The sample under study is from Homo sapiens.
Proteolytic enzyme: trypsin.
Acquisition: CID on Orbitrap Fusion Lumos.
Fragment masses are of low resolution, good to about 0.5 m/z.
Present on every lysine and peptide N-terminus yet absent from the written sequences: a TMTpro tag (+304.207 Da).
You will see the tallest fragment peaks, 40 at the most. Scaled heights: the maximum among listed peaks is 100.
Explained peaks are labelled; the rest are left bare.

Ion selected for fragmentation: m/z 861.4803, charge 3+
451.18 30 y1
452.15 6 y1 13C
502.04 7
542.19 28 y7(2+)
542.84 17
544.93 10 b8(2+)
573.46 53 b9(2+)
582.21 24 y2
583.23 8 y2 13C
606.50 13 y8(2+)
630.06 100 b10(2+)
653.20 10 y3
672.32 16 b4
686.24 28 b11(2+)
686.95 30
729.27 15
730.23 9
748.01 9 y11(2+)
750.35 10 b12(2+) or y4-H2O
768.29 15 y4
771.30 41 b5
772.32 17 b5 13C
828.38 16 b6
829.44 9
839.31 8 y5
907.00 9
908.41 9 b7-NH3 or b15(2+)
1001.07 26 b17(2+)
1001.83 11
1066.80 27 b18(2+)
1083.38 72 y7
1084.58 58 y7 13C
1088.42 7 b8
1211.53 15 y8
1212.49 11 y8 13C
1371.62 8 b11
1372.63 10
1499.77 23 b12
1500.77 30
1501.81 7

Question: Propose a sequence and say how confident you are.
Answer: GPNVVGPYGLLQPFADAMK
Posterior probability: 99%

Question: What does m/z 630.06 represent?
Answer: The peak at m/z 630.06 is b10(2+): the first 10 residues (GPNVVGPYGL), charge 2+.

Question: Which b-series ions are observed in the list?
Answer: b4, b5, b6, b8, b9, b10, b11, b12, b17 and b18.